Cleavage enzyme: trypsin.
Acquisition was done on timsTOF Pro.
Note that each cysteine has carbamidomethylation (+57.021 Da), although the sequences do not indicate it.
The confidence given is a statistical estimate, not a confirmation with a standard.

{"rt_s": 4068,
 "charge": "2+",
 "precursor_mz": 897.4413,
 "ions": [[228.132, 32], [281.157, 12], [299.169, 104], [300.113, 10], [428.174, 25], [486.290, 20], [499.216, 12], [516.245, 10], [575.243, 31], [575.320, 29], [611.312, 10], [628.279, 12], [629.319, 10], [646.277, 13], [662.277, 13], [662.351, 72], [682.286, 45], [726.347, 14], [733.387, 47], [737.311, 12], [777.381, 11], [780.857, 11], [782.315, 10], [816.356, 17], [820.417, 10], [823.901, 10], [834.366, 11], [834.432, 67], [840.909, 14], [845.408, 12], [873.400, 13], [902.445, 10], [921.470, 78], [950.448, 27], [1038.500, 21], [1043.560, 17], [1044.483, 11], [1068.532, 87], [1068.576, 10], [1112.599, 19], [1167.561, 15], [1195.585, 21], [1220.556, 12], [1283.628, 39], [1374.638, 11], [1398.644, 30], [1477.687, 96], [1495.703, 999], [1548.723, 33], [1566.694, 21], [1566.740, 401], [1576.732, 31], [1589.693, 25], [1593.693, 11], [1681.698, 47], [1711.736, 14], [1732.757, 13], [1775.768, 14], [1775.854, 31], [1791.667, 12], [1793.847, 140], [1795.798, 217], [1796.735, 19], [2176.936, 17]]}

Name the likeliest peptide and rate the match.
- NLAPDSQFSTASWIEK	0.99

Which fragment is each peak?
  1495.703 y13
  1566.740 y14
  299.169 b3
  1477.687 y13-H2O
  1068.532 y9
  921.470 y8
  662.351 y5
  834.432 y7
  733.387 y6
  1283.628 y11
  1548.723 y14-H2O
  228.132 b2
  575.243 internal PDSQF
  1398.644 y12
  575.320 y4
  428.174 internal PDSQ
  726.347 b7
  662.277 internal PDSQFS
  873.400 b8
  845.408 a8
  281.157 b3-H2O
  1044.483 b10-NH3
  516.245 internal SWIE

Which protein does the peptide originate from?
Neutral alpha-glucosidase AB (ganaba, A0A9R0A0P6, Cyprinus carpio), residues 880 to 895; the same sequence is also encoded elsewhere (other genes: 30).

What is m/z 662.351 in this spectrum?
Assignment for m/z 662.351: y5, i.e. the last 5 residues (SWIEK), charge 1+.